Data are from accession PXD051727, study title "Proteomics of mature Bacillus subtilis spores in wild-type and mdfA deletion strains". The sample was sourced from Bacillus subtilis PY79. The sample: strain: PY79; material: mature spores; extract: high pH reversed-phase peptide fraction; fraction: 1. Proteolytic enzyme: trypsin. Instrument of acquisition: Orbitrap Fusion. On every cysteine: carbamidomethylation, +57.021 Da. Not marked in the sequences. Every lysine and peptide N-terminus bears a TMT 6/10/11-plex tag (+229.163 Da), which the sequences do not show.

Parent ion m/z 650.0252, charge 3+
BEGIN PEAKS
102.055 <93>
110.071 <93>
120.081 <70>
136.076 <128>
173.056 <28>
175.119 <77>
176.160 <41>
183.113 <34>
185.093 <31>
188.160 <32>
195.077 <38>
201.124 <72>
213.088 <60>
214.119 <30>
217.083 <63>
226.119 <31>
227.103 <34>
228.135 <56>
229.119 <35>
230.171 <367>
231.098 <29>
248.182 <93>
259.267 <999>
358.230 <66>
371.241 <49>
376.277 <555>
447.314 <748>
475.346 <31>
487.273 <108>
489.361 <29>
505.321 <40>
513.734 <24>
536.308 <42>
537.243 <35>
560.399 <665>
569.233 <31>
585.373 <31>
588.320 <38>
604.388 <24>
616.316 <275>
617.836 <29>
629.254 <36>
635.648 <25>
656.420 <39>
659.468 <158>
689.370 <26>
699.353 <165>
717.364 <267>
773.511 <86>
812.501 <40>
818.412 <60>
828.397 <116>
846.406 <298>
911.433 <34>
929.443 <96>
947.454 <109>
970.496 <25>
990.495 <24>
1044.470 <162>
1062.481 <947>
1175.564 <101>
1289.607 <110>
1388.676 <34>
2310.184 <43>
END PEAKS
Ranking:
  QEETETDLNVLAK, very strong, 99%
Modified residues: only the fixed ones
Mass error: -1.5 ppm
Bonds covered: 12 of 12
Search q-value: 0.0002
Species: Bacillus subtilis
Order taken from the database: none
Peak annotations: {"102.055": "Imm-E", "201.124": "internal DL-CO", "213.088": "internal ET-H2O", "214.119": "internal NV", "217.083": "internal TD", "228.135": "internal LN", "229.119": "internal DL", "230.171": "cleaved tag", "231.098": "internal ET", "358.230": "b1+", "376.277": "y1+", "447.314": "y2+", "487.273": "b2+", "560.399": "y3+", "588.320": "a3+", "616.316": "b3+", "659.468": "y4+", "689.370": "a4+", "699.353": "b4-H2O+", "717.364": "b4+", "773.511": "y5+", "818.412": "a5+", "828.397": "b5-H2O+", "846.406": "b5+", "929.443": "b6-H2O+", "947.454": "b6+", "1044.470": "b7-H2O+", "1062.481": "b7+", "1175.564": "b8+", "1289.607": "b9+", "1388.676": "b10+"}